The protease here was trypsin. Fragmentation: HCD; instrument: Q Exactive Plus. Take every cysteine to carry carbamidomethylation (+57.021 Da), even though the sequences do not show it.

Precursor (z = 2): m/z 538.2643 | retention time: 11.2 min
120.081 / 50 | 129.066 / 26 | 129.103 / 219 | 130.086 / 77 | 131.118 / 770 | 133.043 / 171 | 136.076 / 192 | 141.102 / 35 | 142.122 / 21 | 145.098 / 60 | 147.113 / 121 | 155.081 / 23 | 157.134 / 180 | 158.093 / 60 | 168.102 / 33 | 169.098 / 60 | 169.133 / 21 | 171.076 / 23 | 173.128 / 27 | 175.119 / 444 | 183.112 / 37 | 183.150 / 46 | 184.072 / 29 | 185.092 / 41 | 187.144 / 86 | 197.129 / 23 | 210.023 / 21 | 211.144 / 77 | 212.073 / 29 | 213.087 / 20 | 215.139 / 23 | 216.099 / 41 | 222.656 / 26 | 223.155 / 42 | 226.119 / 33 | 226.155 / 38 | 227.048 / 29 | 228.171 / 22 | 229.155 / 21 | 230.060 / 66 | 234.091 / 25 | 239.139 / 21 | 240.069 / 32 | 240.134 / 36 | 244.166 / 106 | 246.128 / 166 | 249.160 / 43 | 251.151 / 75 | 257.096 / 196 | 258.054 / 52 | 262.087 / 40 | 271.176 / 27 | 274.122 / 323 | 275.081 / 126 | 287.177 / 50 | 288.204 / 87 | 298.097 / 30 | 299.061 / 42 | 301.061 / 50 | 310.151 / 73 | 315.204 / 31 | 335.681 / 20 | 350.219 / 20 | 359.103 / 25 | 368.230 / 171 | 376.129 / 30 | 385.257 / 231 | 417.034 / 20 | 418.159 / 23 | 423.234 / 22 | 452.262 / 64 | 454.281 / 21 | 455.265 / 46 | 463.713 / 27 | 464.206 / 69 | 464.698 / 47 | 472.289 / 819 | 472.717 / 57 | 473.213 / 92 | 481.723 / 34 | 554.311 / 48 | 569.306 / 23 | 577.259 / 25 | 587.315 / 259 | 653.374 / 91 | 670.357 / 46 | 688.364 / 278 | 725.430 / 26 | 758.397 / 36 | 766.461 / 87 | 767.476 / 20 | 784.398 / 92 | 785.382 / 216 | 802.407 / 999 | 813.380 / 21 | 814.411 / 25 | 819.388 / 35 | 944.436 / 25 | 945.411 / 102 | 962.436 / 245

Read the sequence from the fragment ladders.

For precursor m/z 538.2643 and charge 2+: neutral mass 1074.514 Da.

y series (read from the C-terminus; start 19.018, water plus a proton):
y1 175.119: +156.101 = R
y2 288.204: +113.085 = L/I
y3 385.257: +97.053 = P
y4 472.289: +87.032 = S
y5 587.315: +115.026 = D
y6 688.364: +101.049 = T
y7 802.407: +114.043 = N
y8 962.436: +160.029 = C(+57.02)
The gap from the last y ion to the whole peptide (MH+) is 113.09, which corresponds to L/I

The match is LCNTDSPLR (calculated mass 1074.513 Da). These steps cannot tell L from I.

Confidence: confident
Marked peaks: 133.043: imm(C(cam)), 158.093: y1-NH3, 175.119: y1, 183.150: internal-PL-CO, 185.092: internal-SP, 211.144: internal-PL, 216.099: internal-NT, 246.128: a2, 271.176: y2-NH3, 274.122: b2, 275.081: internal-CN, 288.204: y2, 335.681: y6-H2O^2, 368.230: y3-NH3, 376.129: internal-CNT, 385.257: y3, 418.159: internal-NTDS, 454.281: y4-H2O, 455.265: y4-NH3, 472.289: y4, 472.717: y8-H2O^2, 473.213: y8-NH3^2, 481.723: y8^2, 569.306: y5-H2O, 587.315: y5, 670.357: y6-H2O, 688.364: y6, 784.398: y7-H2O, 785.382: y7-NH3, 802.407: y7, 944.436: y8-H2O, 945.411: y8-NH3, 962.436: y8